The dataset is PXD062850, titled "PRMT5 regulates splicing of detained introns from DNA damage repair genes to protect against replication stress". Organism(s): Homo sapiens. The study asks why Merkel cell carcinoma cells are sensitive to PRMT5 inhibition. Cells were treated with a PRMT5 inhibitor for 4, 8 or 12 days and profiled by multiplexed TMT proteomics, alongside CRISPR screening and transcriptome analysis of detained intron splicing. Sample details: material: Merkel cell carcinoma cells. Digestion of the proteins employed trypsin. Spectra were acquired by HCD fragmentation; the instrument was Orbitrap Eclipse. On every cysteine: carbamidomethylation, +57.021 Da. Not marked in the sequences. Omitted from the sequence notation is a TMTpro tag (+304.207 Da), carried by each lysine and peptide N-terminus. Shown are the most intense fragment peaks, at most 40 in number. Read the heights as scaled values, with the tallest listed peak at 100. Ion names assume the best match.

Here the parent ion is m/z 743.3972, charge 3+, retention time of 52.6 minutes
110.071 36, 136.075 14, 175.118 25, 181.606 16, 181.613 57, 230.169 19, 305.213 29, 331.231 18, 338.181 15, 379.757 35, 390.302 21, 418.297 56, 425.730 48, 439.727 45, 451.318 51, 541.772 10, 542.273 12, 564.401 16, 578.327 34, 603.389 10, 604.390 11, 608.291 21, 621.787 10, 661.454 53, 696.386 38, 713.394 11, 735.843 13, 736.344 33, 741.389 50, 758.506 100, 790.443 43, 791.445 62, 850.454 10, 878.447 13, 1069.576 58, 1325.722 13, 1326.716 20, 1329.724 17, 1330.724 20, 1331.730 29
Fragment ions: 451.32 (y1 +K) | 564.40 (y2 +L) | 661.45 (y3 +P) | 331.23 (y3²⁺) | 758.51 (y4 +P) | 379.76 (y4²⁺) | 418.30 (b1 +L) | 578.33 (b2 +C) | 741.39 (b3 +Y) | 878.45 (b4 +H) | 439.73 (b4²⁺) | 541.77 (b6²⁺ +FG) | 621.79 (b7²⁺ +C) | 735.84 (b9²⁺ +LD) | 390.30 (a1) | 713.39 (a3) | 850.45 (a4) | 110.07 (Imm-H) | 136.08 (Imm-Y) | 305.21 (cleaved tag) | 542.27 (b6²⁺ iso1)
Leading candidate: LCYHFGCLDPPLK
Probability: 99%
Modifications: only the fixed ones | Theoretical neutral mass: 2227.1779 Da | Mass error: -3.6 ppm | Cleavages seen: 10 of 12 | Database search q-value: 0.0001 | From protein: PHD finger protein 14 (PHF14, O94880) | Position in protein: 891-903 | Precursor neutral mass: 2227.170 Da